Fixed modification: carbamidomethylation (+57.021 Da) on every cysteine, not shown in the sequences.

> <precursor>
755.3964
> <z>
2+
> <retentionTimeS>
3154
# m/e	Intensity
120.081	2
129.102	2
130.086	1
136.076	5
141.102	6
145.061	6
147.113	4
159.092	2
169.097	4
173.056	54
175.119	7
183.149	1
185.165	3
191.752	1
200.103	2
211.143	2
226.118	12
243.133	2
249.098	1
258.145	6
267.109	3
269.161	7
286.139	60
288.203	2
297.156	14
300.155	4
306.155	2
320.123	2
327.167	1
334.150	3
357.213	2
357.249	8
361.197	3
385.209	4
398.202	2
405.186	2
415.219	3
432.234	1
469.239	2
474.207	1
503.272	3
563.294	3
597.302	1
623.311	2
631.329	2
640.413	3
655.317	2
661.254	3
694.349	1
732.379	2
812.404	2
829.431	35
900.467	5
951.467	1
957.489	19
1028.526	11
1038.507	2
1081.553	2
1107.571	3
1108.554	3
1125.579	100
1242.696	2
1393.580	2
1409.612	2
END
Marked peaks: 175.119 = y1; 361.197 = y2; 432.234 = y3; 503.272 = y4; 631.329 = y5; 732.379 = y6; 829.431 = y7; 415.219 = y7(2+); 900.467 = y8; 957.489 = y9; 1028.526 = y10; 1125.579 = y11; 563.294 = y11(2+); 173.056 = b1; 286.139 = b2; 385.209 = b3; 812.404 = y7-NH3; 1107.571 = y11-H2O; 1108.554 = y11-NH3; 145.061 = a1; 258.145 = a2; 357.213 = a3; 141.102 = int PA-CO; 169.097 = int PA; 200.103 = int QA; 226.118 = int PAG; 297.156 = int PAGA; 327.167 = int PTQ; 398.202 = int APTQ; 469.239 = int PTQAA; 655.317 = int PTQAAW; 159.092 = W immonium
Hits:
1. (carb)-ELVPAGAPTQAAWR, 99%
Modifications: carbamylation on the N-terminus; Precursor error: +3.1 ppm; Backbone bonds with an ion: 13 of 13; From protein: Phosphatidylinositol-3,5-bisphosphate 3-phosphatase MTMR14 (MTMR14, Q8NCE2); Position in protein: 466-479

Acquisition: The sample is from Homo sapiens. The sample: clinical group: histologically normal; time: adult; material: monocytes; extract: basic reversed-phase peptide fractionation; method: basic reversed-phase fractionation, LTQ Orbitrap Elite; fraction: 10. Fragmentation technique: HCD.